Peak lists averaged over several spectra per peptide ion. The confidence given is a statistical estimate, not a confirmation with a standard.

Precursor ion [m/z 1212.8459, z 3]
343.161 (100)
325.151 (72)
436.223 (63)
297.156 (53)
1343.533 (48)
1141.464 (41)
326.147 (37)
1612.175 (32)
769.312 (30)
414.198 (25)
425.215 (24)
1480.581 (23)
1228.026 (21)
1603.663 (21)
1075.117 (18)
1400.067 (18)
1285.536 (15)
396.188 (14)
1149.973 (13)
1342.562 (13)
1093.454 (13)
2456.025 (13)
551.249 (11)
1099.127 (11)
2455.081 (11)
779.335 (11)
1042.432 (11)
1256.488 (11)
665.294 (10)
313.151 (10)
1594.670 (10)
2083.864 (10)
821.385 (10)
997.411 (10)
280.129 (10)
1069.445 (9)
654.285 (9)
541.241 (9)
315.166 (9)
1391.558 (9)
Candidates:
1. ENVAPNNVDNN(+0.98)GVNTGSGGTMLHSDGSSMNNDGMTK - probable
Modified residues: deamidation on N11
Molecular formula: C141H226N46O61S3
Taxon: Escherichia coli
Peak annotations:
343.161 (100) "b3"
325.151 (72) "b3-H2O"
436.223 (63) "y4"
297.156 (53) "none"
1343.533 (48) "y13"
1141.464 (41) "y11"
326.147 (37) "internal PNN"
1612.175 (32) "y32²⁺"
769.312 (30) "none"
414.198 (25) "b4"
425.215 (24) "internal PNNV"
1480.581 (23) "y14"
1228.026 (21) "y25²⁺"
1603.663 (21) "y32-NH3²⁺"
1075.117 (18) "none"
1400.067 (18) "y28²⁺"
1285.536 (15) "y26²⁺"
396.188 (14) "b4-H2O"
1149.973 (13) "y23²⁺"
1342.562 (13) "y27²⁺"
1093.454 (13) "none"
2456.025 (13) "none"
551.249 (11) "y5"
1099.127 (11) "none"
2455.081 (11) "none"
779.335 (11) "y7"
1042.432 (11) "y21²⁺"
1256.488 (11) "y12"
665.294 (10) "y6"
313.151 (10) "none"
1594.670 (10) "none"
2083.864 (10) "y21"
821.385 (10) "b8-NH3"
997.411 (10) "y9"
280.129 (10) "none"
1069.445 (9) "none"
654.285 (9) "internal PNNVDN"
541.241 (9) "none"
315.166 (9) "a3"
1391.558 (9) "y28-NH3²⁺"

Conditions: This one is from Escherichia coli. For these spectra the fragmentation method was HCD.